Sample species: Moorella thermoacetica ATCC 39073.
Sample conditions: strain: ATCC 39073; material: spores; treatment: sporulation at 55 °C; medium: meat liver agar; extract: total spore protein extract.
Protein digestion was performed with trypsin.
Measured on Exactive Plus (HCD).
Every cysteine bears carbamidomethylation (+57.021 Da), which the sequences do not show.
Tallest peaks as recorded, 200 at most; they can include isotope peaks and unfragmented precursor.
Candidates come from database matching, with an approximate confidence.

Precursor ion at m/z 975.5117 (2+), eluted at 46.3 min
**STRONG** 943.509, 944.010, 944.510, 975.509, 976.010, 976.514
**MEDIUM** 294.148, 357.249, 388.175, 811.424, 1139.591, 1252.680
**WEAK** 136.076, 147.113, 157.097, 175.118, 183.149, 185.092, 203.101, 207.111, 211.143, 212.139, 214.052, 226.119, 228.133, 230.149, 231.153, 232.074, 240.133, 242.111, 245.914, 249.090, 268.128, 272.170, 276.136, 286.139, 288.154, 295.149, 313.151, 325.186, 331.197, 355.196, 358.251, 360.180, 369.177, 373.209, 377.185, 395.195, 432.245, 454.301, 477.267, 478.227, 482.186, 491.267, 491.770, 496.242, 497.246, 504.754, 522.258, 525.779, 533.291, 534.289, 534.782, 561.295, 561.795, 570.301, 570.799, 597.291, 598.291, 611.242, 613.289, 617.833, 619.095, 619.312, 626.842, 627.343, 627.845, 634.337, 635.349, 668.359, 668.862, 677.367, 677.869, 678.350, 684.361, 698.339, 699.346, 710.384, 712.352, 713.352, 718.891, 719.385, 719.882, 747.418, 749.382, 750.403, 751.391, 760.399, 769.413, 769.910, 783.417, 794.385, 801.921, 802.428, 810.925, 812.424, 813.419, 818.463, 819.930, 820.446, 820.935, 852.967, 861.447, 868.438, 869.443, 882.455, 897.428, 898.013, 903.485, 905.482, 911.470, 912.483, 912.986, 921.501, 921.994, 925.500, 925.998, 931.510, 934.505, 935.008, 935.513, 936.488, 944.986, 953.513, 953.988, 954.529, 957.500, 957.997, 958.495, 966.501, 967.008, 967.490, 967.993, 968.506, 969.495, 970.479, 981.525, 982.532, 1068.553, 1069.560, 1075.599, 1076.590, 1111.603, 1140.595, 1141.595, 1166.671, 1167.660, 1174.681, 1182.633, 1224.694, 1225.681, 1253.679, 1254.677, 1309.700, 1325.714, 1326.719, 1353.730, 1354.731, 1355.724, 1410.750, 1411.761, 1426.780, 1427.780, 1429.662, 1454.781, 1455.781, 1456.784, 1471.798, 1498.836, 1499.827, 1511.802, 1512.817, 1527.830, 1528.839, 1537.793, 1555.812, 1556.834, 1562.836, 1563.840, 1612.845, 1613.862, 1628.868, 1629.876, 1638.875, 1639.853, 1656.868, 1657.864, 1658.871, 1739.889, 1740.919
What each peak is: 147.113 y1 | 294.148 y2 | 395.195 y3 | 496.242 y4 | 597.291 y5 | 698.339 y6 | 882.455 y8 | 969.495 y9 | 1562.836 y15 | 232.074 b2 | 388.175 b3 | 613.289 b5 | 712.352 b6 | 811.424 b7 | 868.438 b8 | 981.525 b9 | 491.267 b9^2 | 1068.553 b10 | 534.782 b10^2 | 1139.591 b11 | 570.301 b11^2 | 1252.680 b12 | 626.842 b12^2 | 1353.730 b13 | 677.367 b13^2 | 1454.781 b14 | 1555.812 b15 | 1656.868 b16 | 230.149 y2-CH4SO | 276.136 y2-H2O | 331.197 y3-CH4SO | 377.185 y3-H2O | 432.245 y4-CH4SO | 478.227 y4-H2O | 533.291 y5-CH4SO | 634.337 y6-CH4SO | 747.418 y7-CH4SO | 818.463 y8-CH4SO | 1075.599 y11-CH4SO | 1498.836 y15-CH4SO | 794.385 b7-NH3 | 525.779 b10-H2O^2 | 561.295 b11-H2O^2 | 617.833 b12-H2O^2 | 668.359 b13-H2O^2 | 718.891 b14-H2O^2 | 1537.793 b15-H2O | 769.413 b15-H2O^2 | 1638.875 b16-H2O | 1639.853 b16-NH3 | 819.930 b16-H2O^2 | 360.180 a3 | 684.361 a6 | 1111.603 a11 | 1426.780 a14 | 1527.830 a15 | 1628.868 a16 | 943.509 prec-CH4SO^2 | 966.501 prec-H2O^2 | 975.509 prec^2 | 157.097 int(VG) | 185.092 int(TT-H2O) | 203.101 int(TT) | 226.119 int(PQ) | 228.133 int(QV) | 249.090 int(TM[Oxidation]) | 325.186 int(PQV) | 373.209 int(SALT) | 231.153 y2-CH4SO isotope | 295.149 y2 isotope | 491.770 b9^2 isotope | 497.246 y4 isotope | 534.289 y5-CH4SO isotope | 561.795 b11-H2O^2 isotope | 570.799 b11^2 isotope | 598.291 y5 isotope | 627.343 b12^2 isotope | 627.845 b12^2 2nd isotope | 668.862 b13-H2O^2 isotope | 677.869 b13^2 isotope | 699.346 y6 isotope | 713.352 b6 isotope | 769.910 b15-H2O^2 isotope | 812.424 b7 isotope | 869.443 b8 isotope | 944.010 prec-CH4SO^2 isotope | 944.510 prec-CH4SO^2 2nd isotope | 967.008 prec-H2O^2 isotope | 976.010 prec^2 isotope | 976.514 prec^2 2nd isotope | 982.532 b9 isotope | 1069.560 b10 isotope | 1140.595 b11 isotope | 1141.595 b11 2nd isotope | 1253.679 b12 isotope | 1254.677 b12 2nd isotope | 1354.731 b13 isotope | 1355.724 b13 2nd isotope | 1427.780 a14 isotope | 1455.781 b14 isotope | 1456.784 b14 2nd isotope | 1499.827 y15-CH4SO isotope | 1528.839 a15 isotope | 1563.840 y15 isotope | 1629.876 a16 isotope | 1657.864 b16 isotope | 1658.871 b16 2nd isotope
Rank 1: ACRPQVVGLSALTTTTM[Oxidation]K (firm)
Modifications: oxidation on M17
Chemical formula: C81H144N24O27S2
Calculated monoisotopic mass: 1949.0074 Da
Precursor error: +0.7 ppm
Bonds covered: 15 of 17
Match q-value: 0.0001
Observed mass: 1949.009 Da
Order taken from the database: A1-C2, P4-Q5